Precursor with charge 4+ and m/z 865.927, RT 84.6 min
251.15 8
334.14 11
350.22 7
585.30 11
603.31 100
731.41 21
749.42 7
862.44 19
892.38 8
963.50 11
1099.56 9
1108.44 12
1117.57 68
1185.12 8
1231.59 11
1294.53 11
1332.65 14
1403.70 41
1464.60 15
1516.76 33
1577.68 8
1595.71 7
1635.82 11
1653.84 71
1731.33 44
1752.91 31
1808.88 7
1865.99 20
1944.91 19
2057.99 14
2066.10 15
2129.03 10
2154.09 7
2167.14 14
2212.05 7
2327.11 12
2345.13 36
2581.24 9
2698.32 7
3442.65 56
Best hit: GFEWDKEESWTSLIVHLATNPGTMKPAGGSSK
Probability: 0.99
Monoisotopic mass: 3459.6769 Da
Bonds covered: 18 of 31
Order not shown by the fragments: G1-E3, W4-K6, E8-S9, S12-L13, P21-G22, P26-K32
Marked peaks: 603.31 -> y7; 731.41 -> y8; 862.44 -> y9; 963.50 -> y10; 1117.57 -> y12; 1231.59 -> y13; 1332.65 -> y14; 1403.70 -> y15; 1516.76 -> y16; 1653.84 -> y17; 1752.91 -> y18; 1865.99 -> y19; 2066.10 -> y21; 2167.14 -> y22; 2698.32 -> y26; 334.14 -> b3; 892.38 -> b7; 1108.44 -> b9; 1294.53 -> b10; 1595.71 -> b13; 1944.91 -> b16; 2057.99 -> b17; 2129.03 -> b18; 585.30 -> y7-H2O; 1099.56 -> y12-H2O; 1635.82 -> y17-H2O; 1464.60 -> b12-H2O; 1577.68 -> b13-H2O; 2212.05 -> b19-H2O; 2327.11 -> b20-NH3; 2581.24 -> b23-H2O; 251.15 -> int(HL); 350.22 -> int(IVH)

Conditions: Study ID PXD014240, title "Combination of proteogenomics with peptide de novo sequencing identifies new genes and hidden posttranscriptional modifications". Taxon: Sordaria macrospora. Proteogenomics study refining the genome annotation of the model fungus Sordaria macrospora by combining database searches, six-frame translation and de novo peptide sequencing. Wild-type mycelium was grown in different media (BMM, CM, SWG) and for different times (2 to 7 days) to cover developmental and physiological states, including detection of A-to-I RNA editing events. Recorded for this sample: strain: R19027 (wild type); genotype: wild type; genome: PRJNA391581; material: mycelium; time: 7 days; medium: BMM liquid medium; method: trypsin digestion, pH 8. The sample was digested using trypsin.